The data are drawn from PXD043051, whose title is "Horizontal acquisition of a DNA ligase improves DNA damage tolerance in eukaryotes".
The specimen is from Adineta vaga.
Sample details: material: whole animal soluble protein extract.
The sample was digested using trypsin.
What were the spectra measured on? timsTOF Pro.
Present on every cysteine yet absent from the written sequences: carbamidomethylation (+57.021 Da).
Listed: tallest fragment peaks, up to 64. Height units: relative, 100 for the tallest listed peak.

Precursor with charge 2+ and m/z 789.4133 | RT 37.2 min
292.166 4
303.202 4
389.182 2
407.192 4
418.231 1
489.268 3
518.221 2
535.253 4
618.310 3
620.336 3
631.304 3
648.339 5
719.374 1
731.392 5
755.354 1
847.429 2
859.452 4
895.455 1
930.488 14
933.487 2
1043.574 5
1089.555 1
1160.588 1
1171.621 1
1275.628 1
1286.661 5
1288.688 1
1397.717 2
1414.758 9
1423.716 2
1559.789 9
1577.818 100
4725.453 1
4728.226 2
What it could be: {"YKDQIAQLEADGVK": "confident"}
PTMs: none | Formula: C69H112N18O24 | Precursor mass error: +1.5 ppm | Intensity explained: 91% | Bond coverage: 11 of 13 | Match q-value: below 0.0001 | Order taken from the database: G12-K14
Labelled peaks:
1577.818: precursor
930.488: y9
1414.758: y13
1286.661: y12
1043.574: y10
648.339: b5
731.392: y7
407.192: b3
859.452: y8
292.166: b2
535.253: b4
303.202: y3
620.336: a5
618.310: y6
631.304: b5-NH3
489.268: y5
389.182: b3-H2O
847.429: b7
518.221: b4-NH3
1397.717: y13-NH3
418.231: y4
1275.628: b11
1171.621: y11
1089.555: b9
1160.588: b10
719.374: b6